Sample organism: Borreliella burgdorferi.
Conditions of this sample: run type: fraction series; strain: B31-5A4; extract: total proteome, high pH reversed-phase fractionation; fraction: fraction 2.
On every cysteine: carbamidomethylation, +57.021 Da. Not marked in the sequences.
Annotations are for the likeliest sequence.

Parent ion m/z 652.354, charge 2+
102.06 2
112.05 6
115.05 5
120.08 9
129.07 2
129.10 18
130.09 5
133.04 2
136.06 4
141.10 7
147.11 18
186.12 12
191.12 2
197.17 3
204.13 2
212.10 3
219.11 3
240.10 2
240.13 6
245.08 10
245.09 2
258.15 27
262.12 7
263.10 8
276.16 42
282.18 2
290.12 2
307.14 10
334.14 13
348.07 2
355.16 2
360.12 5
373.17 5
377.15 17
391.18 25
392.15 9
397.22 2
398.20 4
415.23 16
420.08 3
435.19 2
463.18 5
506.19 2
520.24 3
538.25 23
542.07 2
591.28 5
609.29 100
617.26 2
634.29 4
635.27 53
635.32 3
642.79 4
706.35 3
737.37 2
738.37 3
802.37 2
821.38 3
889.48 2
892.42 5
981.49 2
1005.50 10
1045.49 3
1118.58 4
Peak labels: no assignments
Match: unassigned
Measured neutral mass: 1302.693 Da